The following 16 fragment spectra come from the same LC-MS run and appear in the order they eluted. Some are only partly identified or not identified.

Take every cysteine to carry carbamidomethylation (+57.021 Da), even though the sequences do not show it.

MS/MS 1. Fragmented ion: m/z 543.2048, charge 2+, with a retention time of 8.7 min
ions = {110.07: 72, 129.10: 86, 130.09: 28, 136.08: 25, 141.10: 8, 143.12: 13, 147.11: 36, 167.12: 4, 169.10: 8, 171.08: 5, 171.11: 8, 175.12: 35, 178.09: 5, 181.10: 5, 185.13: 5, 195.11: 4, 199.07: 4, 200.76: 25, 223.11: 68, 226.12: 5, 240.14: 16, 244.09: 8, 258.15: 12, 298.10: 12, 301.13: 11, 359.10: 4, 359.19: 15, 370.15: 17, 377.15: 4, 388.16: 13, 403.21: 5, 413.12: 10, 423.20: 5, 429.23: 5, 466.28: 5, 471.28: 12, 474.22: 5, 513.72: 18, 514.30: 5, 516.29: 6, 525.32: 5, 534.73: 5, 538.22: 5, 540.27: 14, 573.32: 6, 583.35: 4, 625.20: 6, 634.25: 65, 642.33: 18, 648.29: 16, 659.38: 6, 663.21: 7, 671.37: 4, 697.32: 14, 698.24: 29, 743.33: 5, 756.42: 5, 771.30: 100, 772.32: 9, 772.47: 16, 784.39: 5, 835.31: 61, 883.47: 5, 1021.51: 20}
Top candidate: SYHCDM[Oxidation]EK
Certainty: 99%
Runners-up: none found
Precursor mass error: -0.3 ppm
Explained intensity: 62%
Ion assignments: 771.30: y6-64, 129.10: y1-18, 110.07: imm(H), 223.11: a2, 634.25: y5-64, 835.31: y6, 147.11: y1, 698.24: y5, 130.09: y1-17, 136.08: imm(Y), 370.15: b3-18, 359.19: y3-64, 388.16: b3, 258.15: y2-18, 413.12: internal HCD, 663.21: b5, 474.22: y4-64, 538.22: y4, 423.20: y3

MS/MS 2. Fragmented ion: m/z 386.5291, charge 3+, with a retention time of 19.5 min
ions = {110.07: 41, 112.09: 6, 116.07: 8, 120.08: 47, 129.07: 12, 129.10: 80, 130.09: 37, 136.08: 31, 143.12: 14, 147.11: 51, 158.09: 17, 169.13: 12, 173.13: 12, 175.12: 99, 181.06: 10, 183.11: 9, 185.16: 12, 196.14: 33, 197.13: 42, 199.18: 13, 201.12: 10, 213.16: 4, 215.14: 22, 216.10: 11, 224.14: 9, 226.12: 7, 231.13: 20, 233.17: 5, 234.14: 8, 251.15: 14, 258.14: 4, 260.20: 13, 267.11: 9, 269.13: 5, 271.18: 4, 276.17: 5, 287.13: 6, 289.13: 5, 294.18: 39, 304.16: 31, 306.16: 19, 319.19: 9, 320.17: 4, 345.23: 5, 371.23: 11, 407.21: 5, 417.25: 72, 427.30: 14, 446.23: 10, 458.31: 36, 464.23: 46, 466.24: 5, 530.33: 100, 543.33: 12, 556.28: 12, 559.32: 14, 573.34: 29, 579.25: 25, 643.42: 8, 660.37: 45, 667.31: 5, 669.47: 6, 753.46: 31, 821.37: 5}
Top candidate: AKHELDGTMR
Certainty: 99%
Runners-up: none found
Precursor mass error: -0.4 ppm
Explained intensity: 22%
Ion assignments: 175.12: y1, 464.23: y4, 110.07: imm(H), 579.25: y5, 306.16: y2, 158.09: y1-17, 183.11: b2-17, 319.19: b3-18, 112.09: imm(R-17), 821.37: y7, 407.21: y3, 466.24: b4, 289.13: y2-17, 320.17: b3-17

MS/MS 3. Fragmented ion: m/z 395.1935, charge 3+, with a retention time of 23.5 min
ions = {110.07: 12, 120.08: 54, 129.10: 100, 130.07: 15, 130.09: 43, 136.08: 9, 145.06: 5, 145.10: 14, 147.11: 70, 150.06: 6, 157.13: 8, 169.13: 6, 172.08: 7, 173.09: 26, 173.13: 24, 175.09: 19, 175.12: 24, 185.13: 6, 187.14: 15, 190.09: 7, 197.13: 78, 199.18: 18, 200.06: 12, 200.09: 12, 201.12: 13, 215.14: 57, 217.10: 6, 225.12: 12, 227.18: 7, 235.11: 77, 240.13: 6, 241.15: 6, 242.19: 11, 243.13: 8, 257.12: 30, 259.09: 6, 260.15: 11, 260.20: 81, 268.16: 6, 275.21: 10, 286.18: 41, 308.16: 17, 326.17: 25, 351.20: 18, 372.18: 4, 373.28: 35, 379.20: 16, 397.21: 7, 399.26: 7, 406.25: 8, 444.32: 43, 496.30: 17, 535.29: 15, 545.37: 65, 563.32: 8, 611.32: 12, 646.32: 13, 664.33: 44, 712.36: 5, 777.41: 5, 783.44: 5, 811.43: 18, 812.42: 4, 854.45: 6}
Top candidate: DFGSIEEMKK
Certainty: 99%
Runners-up: none found
Precursor mass error: -0.3 ppm
Explained intensity: 32%
Ion assignments: 129.10: y1-18, 235.11: a2, 147.11: y1, 120.08: imm(F), 664.33: y5, 130.09: y1-17, 535.29: y4, 646.32: y5-18, 275.21: y2, 406.25: y3, 777.41: y6, 372.18: internal IEE

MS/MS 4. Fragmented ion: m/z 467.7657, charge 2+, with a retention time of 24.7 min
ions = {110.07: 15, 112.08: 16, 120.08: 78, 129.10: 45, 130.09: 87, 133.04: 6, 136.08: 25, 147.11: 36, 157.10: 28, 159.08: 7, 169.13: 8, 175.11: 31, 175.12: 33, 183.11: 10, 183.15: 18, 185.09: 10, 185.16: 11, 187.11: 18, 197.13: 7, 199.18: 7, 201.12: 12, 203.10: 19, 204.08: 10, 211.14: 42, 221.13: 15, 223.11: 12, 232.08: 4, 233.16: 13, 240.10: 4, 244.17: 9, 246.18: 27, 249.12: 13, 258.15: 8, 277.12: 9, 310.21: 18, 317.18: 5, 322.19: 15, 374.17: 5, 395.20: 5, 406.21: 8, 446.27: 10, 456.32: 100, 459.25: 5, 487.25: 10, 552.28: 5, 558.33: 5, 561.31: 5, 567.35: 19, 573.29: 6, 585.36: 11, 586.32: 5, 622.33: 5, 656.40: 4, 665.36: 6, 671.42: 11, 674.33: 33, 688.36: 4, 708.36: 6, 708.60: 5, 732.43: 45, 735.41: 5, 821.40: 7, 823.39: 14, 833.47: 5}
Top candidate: TTFEPLVK
Certainty: 99%
Runners-up: none found
Precursor mass error: -0.3 ppm
Explained intensity: 60%
Ion assignments: 456.32: y4, 130.09: y1-17, 120.08: imm(F), 129.10: y1-18, 732.43: y6, 211.14: internal PL, 147.11: y1, 175.11: a2, 246.18: y2, 567.35: y5-18, 203.10: b2, 183.15: internal PL-28, 310.21: internal PLV, 221.13: internal TF-28, 249.12: internal TF, 585.36: y5, 487.25: internal FEPL, 185.09: b2-18, 277.12: internal FE, 374.17: internal FEP, 459.25: prec-17^2

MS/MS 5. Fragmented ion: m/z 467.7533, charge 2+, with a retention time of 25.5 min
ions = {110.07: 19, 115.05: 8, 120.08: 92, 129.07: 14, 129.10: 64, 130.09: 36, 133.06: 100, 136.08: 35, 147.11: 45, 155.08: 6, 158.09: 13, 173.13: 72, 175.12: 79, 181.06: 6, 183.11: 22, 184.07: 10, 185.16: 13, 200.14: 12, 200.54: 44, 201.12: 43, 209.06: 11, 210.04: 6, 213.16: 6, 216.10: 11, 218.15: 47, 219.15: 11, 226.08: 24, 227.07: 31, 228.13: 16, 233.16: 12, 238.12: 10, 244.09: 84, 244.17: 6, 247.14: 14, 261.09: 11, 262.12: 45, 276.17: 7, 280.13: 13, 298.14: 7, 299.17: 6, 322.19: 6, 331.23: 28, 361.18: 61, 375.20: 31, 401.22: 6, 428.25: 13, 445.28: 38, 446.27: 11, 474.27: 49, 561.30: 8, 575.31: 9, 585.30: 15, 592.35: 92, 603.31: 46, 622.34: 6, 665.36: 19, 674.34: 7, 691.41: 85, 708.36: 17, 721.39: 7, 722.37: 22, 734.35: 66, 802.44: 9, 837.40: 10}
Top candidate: DQVFNLAK
Certainty: 99%
Runners-up: none found
Precursor mass error: +0.1 ppm
Explained intensity: 45%
Ion assignments: 592.35: y5, 120.08: imm(F), 691.41: y6, 244.09: b2, 129.10: y1-18, 218.15: y2, 147.11: y1, 201.12: y2-17, 445.28: y4, 130.09: y1-17, 375.20: internal QVF, 227.07: b2-17, 331.23: y3, 226.08: b2-18, 428.25: y4-17, 200.14: y2-18, 216.10: a2, 575.31: y5-17, 802.44: y7-17, 299.17: internal NLA
Likely interfering peptide: SLMEIADR (2+, m/z 467.74): 175.12: y1, 361.18: y3, 474.27: y4, 603.31: y5, 734.35: y6

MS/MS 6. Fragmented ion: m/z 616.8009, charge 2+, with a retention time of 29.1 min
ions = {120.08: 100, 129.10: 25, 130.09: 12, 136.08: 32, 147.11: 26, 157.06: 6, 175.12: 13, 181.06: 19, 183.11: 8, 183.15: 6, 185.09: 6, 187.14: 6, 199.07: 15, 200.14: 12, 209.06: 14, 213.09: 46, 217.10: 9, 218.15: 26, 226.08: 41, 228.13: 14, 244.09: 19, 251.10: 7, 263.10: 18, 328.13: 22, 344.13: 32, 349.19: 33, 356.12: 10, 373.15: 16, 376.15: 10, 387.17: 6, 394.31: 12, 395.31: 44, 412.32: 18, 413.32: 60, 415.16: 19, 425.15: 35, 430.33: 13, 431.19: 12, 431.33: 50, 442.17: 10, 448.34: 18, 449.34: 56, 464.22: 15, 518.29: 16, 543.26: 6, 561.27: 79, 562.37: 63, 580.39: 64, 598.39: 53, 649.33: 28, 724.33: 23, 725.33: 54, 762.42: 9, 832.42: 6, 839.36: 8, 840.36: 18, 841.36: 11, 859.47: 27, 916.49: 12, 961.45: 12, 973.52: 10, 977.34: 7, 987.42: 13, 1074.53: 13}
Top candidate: GDSGGPLMTIER
Certainty: 90%
Runners-up: none found
Precursor mass error: +0.5 ppm
Explained intensity: 8%
Ion assignments: 649.33: y5, 859.47: y7, 518.29: y4, 175.12: y1, 916.49: y8, 973.52: y9, 356.12: b5-18, 762.42: y6
Likely interfering peptide: ENFDYPDMAK (2+, m/z 615.26): 147.11: y1, 218.15: y2, 244.09: b2, 349.19: y3, 464.22: y4, 561.27: y5, 724.33: y6, 839.36: y7

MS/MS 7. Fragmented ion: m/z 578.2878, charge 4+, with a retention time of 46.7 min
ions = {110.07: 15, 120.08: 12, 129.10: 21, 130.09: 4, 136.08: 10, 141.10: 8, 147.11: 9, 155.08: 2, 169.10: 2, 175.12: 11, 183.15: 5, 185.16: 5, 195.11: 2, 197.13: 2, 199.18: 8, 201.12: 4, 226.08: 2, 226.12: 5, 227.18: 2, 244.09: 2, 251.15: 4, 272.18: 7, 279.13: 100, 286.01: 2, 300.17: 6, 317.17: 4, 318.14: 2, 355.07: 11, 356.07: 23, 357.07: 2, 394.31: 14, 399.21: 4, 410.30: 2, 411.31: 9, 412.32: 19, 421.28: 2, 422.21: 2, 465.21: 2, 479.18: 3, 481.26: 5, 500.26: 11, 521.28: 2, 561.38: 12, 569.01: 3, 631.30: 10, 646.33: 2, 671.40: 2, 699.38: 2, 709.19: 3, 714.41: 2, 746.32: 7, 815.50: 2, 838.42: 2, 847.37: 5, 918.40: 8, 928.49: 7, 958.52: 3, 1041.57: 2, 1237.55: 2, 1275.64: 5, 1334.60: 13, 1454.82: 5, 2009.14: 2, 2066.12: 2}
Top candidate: QDLVVNAVHPGYVATDMTSHR
Certainty: 99%
Runners-up: none found
Precursor mass error: -0.1 ppm
Explained intensity: 24%
Ion assignments: 110.07: imm(H), 1334.60: y12, 175.12: y1, 500.26: y4, 136.08: imm(Y), 631.30: y5, 918.40: y8, 746.32: y6, 1275.64: b12-18, 847.37: y7, 399.21: y3, 958.52: b9-18, 422.21: internal NAVH, 244.09: b2, 318.14: internal PGY, 1237.55: y11, 226.08: b2-18

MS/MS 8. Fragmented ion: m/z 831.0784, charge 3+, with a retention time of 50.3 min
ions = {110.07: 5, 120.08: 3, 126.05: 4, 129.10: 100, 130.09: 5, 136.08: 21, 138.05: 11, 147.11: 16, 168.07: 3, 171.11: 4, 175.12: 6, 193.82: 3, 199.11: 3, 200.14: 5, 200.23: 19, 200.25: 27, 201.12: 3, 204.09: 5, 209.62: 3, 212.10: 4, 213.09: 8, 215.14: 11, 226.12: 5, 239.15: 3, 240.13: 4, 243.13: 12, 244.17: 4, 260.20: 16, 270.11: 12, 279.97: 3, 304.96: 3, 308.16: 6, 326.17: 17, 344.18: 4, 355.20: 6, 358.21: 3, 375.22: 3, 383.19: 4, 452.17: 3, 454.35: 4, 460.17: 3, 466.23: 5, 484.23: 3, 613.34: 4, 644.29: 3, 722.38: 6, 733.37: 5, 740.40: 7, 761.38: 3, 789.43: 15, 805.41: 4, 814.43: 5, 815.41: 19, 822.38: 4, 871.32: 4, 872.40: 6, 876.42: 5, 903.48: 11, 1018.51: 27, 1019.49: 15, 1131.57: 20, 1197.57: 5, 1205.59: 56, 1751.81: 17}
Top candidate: GAKPDGLTPDGTSYLDAAEKDEIK
Certainty: 90%
Runners-up: none found
Precursor mass error: +0.3 ppm
Explained intensity: 49%
Ion assignments: 129.10: y1-18, 1018.51: y9, 136.08: imm(Y), 1131.57: y10, 815.41: y7-17, 1751.81: y16, 147.11: y1, 260.20: y2, 270.11: internal PDG, 903.48: y8, 740.40: b8, 722.38: b8-18, 130.09: y1-17, 876.42: y16^2, 226.12: b5-18^2, 1197.57: b13, 814.43: y7-18, 240.13: b3-17, 383.19: internal PDGL, 761.38: y14-18^2, 239.15: b3-18

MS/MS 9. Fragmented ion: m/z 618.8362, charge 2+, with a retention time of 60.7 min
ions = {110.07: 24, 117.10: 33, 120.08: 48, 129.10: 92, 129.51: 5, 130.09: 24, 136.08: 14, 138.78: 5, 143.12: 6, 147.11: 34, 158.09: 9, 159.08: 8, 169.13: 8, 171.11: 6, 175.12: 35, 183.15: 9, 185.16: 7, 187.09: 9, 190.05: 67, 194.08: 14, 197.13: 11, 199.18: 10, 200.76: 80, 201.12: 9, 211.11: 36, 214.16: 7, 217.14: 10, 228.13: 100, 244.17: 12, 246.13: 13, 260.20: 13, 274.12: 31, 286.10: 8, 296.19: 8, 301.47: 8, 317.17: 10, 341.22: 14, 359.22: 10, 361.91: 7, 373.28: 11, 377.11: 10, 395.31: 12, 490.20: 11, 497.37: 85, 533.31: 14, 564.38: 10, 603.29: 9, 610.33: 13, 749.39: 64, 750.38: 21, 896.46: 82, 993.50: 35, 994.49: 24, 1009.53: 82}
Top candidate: VQLFSECLIK
Certainty: 99%
Runners-up: none found
Precursor mass error: -0.4 ppm
Explained intensity: 48%
Ion assignments: 228.13: b2, 129.10: y1-18, 896.46: y7, 1009.53: y8, 749.39: y6, 120.08: imm(F), 211.11: b2-17, 147.11: y1, 130.09: y1-17, 533.31: y4, 341.22: b3, 610.33: prec-17^2, 260.20: y2, 373.28: y3, 490.20: internal SECL, 377.11: internal SEC

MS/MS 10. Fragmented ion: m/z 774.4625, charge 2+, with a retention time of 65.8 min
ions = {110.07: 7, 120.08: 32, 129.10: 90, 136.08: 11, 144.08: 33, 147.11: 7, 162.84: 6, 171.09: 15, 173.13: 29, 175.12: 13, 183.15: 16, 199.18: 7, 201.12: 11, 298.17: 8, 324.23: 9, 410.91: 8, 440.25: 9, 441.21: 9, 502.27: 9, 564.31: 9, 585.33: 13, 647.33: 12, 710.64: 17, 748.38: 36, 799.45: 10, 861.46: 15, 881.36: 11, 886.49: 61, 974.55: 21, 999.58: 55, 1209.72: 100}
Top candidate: [Gln->pyro-Glu]-QVKPILSLTPIEAR
Certainty: 90%
Runners-up: none found
Precursor mass error: +1.4 ppm
Explained intensity: 38%
Ion assignments: 1209.72: y11, 886.49: y8, 999.58: y9, 585.33: y5, 175.12: y1, 799.45: y7, 324.23: internal PIL

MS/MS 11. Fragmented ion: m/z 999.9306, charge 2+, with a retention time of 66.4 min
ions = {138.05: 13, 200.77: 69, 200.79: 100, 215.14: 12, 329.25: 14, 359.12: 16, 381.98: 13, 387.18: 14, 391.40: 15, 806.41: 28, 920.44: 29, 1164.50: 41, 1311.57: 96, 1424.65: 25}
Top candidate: ESDNELFEDNPEEYIR
Certainty: 90%
Runners-up: none found
Precursor mass error: -1.2 ppm
Explained intensity: 49%
Ion assignments: 1311.57: y10, 1164.50: y9, 920.44: y7, 806.41: y6, 1424.65: y11, 359.12: internal DNE

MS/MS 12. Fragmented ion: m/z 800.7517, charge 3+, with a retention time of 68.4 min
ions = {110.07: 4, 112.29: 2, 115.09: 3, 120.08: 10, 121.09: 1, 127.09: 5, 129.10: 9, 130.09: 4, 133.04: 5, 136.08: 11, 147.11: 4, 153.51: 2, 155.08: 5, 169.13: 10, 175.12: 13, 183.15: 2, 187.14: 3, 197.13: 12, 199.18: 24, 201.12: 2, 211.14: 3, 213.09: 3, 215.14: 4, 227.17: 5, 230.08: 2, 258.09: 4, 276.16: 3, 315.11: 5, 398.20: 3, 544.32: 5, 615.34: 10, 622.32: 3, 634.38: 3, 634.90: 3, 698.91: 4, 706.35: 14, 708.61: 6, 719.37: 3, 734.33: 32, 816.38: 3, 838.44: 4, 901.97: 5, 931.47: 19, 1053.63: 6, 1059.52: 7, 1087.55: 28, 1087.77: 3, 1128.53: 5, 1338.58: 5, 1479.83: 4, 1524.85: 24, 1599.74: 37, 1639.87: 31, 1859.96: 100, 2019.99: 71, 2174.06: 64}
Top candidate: LLGPCGYDEEGRPVSLLGAIQR
Certainty: 90%
Runners-up: none found
Precursor mass error: +2.7 ppm
Explained intensity: 68%
Ion assignments: 1859.96: y17, 2019.99: y18, 2174.06: y20, 1639.87: y15, 1087.55: y20^2, 199.18: a2, 1524.85: y14, 706.35: y19^3, 175.12: y1, 197.13: internal PV, 136.08: imm(Y), 169.13: internal PV-28, 1053.63: y10, 901.97: y16^2, 315.11: internal GPC, 544.32: y5, 127.09: internal GP-28, 133.04: imm(C(cam)), 227.17: b2, 155.08: internal GP, 258.09: internal PC, 201.12: internal SL

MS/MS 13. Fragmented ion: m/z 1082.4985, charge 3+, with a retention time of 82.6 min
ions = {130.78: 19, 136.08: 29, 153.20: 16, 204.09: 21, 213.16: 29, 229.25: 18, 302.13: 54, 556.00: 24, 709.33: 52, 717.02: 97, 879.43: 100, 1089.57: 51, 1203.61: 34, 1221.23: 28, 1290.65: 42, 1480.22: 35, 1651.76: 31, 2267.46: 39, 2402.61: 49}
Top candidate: LVISDVSDSDTGDYSCQISNPLGLATTTCR
Certainty: 60%
Runners-up: none found
Ion assignments: 879.43: y8, 302.13: internal SDV, 709.33: y6, 1089.57: y10, 1290.65: y12, 1203.61: y11, 136.08: imm(Y), 213.16: b2

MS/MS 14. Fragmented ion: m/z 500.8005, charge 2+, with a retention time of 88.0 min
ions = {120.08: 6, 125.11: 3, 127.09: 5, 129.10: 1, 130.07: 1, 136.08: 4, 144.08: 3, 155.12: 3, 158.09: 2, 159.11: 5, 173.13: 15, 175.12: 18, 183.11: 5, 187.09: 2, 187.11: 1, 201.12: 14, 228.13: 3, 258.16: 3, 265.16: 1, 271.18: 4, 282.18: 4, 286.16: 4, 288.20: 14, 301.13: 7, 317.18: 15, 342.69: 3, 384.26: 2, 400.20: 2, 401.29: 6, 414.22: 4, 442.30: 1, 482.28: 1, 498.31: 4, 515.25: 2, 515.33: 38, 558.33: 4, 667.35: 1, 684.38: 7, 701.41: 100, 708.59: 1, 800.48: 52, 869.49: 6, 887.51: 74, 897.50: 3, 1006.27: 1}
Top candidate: LSVWNLLR
Certainty: 99%
Runners-up: none found
Precursor mass error: -0.1 ppm
Explained intensity: 85%
Ion assignments: 701.41: y5, 887.51: y7, 800.48: y6, 515.33: y4, 175.12: y1, 173.13: a2, 288.20: y2, 201.12: b2, 684.38: y5-17, 301.13: internal WN, 401.29: y3, 159.11: internal SV-28, 183.11: b2-18, 498.31: y4-17, 282.18: b3-18, 286.16: internal VW, 414.22: internal WNL, 271.18: y2-17, 342.69: y5-17^2, 258.16: internal VW-28, 228.13: internal NL, 384.26: y3-17, 400.20: internal VWN, 158.09: y1-17, 187.11: internal SV

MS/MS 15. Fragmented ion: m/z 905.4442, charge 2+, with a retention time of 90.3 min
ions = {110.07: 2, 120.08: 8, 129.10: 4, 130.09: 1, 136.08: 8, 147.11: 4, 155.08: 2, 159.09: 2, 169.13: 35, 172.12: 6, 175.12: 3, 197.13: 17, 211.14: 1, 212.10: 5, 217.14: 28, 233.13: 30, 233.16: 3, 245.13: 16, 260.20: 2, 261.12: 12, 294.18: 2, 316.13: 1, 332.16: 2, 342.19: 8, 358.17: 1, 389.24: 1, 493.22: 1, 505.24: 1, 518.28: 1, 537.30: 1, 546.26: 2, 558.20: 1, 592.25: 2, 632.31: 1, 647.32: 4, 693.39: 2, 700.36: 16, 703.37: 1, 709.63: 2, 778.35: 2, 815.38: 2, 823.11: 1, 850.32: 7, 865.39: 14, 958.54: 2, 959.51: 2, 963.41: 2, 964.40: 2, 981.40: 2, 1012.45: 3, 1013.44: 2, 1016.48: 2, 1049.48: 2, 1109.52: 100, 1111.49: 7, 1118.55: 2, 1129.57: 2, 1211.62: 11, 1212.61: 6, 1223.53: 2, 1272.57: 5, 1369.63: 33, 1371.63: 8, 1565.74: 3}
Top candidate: MIPVPYPFSMEEELK
Certainty: 99%
Runners-up: none found
Precursor mass error: +0.5 ppm
Explained intensity: 75%
Ion assignments: 1109.52: y9, 169.13: internal PV-28, 1369.63: y11, 233.13: internal PY-28, 217.14: a2, 197.13: internal PV, 245.13: b2, 865.39: y7, 261.12: internal PY, 136.08: imm(Y), 342.19: b3, 120.08: imm(F), 1272.57: y10, 647.32: y5, 147.11: y1, 129.10: y1-18, 1565.74: y13, 1012.45: y8, 546.26: y9-18^2, 778.35: y6, 332.16: internal PFS, 294.18: internal PVP, 260.20: y2, 518.28: y4, 130.09: y1-17, 211.14: internal IP, 505.24: internal PYPF, 389.24: y3

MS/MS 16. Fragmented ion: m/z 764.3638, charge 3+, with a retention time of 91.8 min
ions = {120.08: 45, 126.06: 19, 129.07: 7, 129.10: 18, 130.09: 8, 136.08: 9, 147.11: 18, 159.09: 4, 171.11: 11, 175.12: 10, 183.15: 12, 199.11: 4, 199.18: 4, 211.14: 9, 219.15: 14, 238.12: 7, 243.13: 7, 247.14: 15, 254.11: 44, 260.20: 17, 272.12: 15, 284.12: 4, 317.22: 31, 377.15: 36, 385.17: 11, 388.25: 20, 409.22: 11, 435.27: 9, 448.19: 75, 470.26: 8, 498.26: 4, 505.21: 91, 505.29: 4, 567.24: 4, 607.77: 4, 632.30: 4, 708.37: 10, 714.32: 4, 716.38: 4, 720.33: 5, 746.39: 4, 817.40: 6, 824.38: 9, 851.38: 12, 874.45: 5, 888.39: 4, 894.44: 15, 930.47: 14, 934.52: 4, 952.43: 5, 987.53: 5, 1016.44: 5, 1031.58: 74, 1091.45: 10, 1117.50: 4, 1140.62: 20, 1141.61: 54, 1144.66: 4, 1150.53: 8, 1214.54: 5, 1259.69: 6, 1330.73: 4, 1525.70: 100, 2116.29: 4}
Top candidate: LAMQEFMILPTGASSFSDAM[Oxidation]K
Certainty: 90%
Runners-up: none found
Precursor mass error: +0.5 ppm
Explained intensity: 15%
Ion assignments: 120.08: imm(F), 147.11: y1, 129.10: y1-18, 851.38: b7, 824.38: y8-64, 130.09: y1-17, 1150.53: y12-64, 1214.54: y12, 720.33: b6, 1016.44: y10, 952.43: y10-64, 284.12: y5^2, 607.77: y12^2, 567.24: y5, 714.32: y6
Likely interfering peptide: TPADLPLIAIDSFR (2+, m/z 764.92): 175.12: y1, 199.11: b2, 385.17: b4, 409.22: y3, 498.26: b5, 708.37: y6, 1031.58: y9, 1330.73: y12

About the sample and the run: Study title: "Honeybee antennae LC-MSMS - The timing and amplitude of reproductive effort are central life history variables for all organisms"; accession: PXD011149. The sample was prepared from Apis mellifera. Proteolysis: trypsin. Acquisition was done on Q Exactive.